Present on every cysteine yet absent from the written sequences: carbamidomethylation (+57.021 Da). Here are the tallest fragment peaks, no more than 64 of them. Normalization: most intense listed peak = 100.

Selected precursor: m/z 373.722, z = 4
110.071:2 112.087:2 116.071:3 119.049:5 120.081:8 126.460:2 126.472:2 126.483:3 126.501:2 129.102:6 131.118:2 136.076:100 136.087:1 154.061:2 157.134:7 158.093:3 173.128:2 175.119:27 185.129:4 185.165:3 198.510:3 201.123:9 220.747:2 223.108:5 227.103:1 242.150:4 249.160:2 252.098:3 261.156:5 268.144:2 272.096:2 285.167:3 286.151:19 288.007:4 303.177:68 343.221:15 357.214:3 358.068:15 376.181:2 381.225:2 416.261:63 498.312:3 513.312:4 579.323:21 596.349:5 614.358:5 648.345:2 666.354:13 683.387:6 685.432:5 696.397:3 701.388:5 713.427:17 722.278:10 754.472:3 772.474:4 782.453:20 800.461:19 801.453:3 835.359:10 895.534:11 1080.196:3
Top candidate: KRLDTVISYLQR
Confidence: 0.99
Other contenders: none in contention
Molecular formula: C66H114N20O19; Explained intensity: 66%; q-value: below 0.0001; Species: Sordaria macrospora; Order taken from the database: K1-D4
Peak assignments: y1 at 175.119; y2 at 303.177; y3 at 416.261; y4 at 579.323; y5 at 666.354; b4 at 513.312; b5 at 614.358; b6 at 713.427; b6^2 at 357.214; y1-17 at 158.093; y2-18 at 285.167; y2-17 at 286.151; y5-18 at 648.345; b5-18 at 596.349; b6-17 at 696.397; b8-18 at 895.534; a6 at 685.432; int(TV-28) at 173.128; int(TV) at 201.123; int(LQ) at 242.150; immonium R-17 at 112.087; immonium Y at 136.076

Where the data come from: Origin (species): Sordaria macrospora. Experimental condition: strain: R19027 (wild type); genotype: wild type; genome: PRJNA391581; material: mycelium; time: 7 days; medium: BMM liquid medium; method: trypsin digestion, pH 8. Protease for the digest: trypsin.